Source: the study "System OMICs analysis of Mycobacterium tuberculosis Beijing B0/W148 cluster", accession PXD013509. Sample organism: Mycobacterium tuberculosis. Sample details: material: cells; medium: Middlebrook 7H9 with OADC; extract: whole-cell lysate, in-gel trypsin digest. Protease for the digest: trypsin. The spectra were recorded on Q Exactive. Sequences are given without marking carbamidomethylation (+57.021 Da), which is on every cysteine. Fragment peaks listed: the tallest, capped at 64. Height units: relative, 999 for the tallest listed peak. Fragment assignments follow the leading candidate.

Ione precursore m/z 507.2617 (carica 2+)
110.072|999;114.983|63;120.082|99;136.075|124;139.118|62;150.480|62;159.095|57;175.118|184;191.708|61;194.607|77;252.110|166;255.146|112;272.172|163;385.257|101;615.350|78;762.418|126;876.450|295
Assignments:
- 175.118: y1 +R
- 272.172: y2 +P
- 385.257: y3 +L
- 615.350: y5 +TE
- 762.418: y6 +F
- 876.450: y7 +N
- 252.110: b2 +HN
- 255.146: y2-NH3
- 110.072: H immonium
- 120.082: F immonium
Assignment: HNFTELPR - very high, 99%
Formula: C45H68N14O13
Intensity explained: 82%
Cleavages seen: 6 of 7
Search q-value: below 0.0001
Measured neutral mass: 1012.509 Da
Residues whose order the peaks leave open: T4-E5